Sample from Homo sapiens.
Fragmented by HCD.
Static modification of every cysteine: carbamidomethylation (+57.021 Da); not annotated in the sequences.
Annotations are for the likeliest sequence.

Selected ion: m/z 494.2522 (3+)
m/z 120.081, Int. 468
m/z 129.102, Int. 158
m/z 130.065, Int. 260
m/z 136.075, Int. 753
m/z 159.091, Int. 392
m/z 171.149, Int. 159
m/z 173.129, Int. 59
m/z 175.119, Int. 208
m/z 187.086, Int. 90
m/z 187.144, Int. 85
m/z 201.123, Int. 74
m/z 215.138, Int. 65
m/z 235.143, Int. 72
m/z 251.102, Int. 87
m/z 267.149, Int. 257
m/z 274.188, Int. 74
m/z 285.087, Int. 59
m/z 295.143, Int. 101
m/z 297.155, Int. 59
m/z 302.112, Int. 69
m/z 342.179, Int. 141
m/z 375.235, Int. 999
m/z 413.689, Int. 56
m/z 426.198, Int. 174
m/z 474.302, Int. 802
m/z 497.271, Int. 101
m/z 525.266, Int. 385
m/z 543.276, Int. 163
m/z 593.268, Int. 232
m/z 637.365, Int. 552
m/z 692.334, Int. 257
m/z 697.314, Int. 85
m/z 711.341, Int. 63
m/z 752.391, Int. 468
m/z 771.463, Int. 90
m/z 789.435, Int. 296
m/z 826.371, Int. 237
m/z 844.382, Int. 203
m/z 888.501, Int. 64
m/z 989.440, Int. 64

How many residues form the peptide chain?
12 residues long.

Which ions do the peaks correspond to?
136.075 -> imm(Y), 159.091 -> imm(W), 173.129 -> internal VT-CO, 175.119 -> y1+, 201.123 -> internal VT, 274.188 -> y2+, 297.155 -> b3-H2O+, 302.112 -> internal WD, 375.235 -> y3+, 413.689 -> b7-H2O++, 426.198 -> b4-H2O+, 474.302 -> y4+, 525.266 -> b5-H2O+, 543.276 -> b5+, 637.365 -> y5+, 711.341 -> b6-H2O+, 752.391 -> y6+, 826.371 -> b7-H2O+, 844.382 -> b7+, 989.440 -> b8-H2O+

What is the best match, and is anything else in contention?
EGKEVWDYVTVR (prob. 99%)

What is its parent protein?
Retinoid-inducible serine carboxypeptidase (SCPEP1, Q9HB40), residues 35 to 46.